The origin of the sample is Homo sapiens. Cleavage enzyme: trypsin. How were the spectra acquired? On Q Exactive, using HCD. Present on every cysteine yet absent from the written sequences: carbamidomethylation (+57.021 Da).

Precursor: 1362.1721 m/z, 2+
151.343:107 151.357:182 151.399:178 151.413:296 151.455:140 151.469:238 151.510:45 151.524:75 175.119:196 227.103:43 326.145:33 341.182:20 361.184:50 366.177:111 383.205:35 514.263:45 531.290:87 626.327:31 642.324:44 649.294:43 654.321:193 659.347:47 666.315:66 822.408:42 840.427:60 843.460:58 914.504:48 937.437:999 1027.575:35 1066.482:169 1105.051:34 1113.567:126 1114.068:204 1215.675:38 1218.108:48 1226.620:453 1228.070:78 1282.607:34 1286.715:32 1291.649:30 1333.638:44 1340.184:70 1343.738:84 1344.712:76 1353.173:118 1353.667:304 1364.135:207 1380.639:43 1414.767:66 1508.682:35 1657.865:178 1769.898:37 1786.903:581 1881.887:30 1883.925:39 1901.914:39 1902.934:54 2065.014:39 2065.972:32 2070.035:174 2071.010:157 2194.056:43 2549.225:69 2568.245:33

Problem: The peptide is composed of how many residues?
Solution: 27 residues long.

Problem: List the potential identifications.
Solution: AAEPERPADEGWAGATSLAALQGLGER
Confidence: very high, 99%

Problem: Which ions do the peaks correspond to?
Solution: 175.119 = y1, 227.103 = internal EP, 361.184 = y3, 383.205 = internal PER, 514.263 = y5-NH3, 531.290 = y5, 626.327 = a6, 642.324 = y6-NH3, 654.321 = b6, 659.347 = y6, 822.408 = b8, 843.460 = y8, 914.504 = y9, 937.437 = b9, 1027.575 = y10, 1066.482 = b10, 1105.051 = y22-NH3(2+), 1113.567 = y22(2+), 1114.068 = y22(2+) M+1, 1215.675 = y12, 1218.108 = y24-NH3(2+), 1226.620 = y24(2+), 1282.607 = y25-NH3(2+), 1286.715 = y13, 1343.738 = y14, 1353.173 = precursor-H2O(2+), 1353.667 = precursor-NH3(2+), 1380.639 = b13, 1414.767 = y15, 1508.682 = b15, 1657.865 = y17, 1769.898 = y18-NH3, 1786.903 = y18, 1883.925 = y19-H2O, 1901.914 = y19, 1902.934 = y19 M+1, 2065.014 = b21, 2070.035 = y21, 2549.225 = b26

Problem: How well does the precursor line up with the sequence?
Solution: theoretical_mz=1362.1728; error=-0.5 ppm.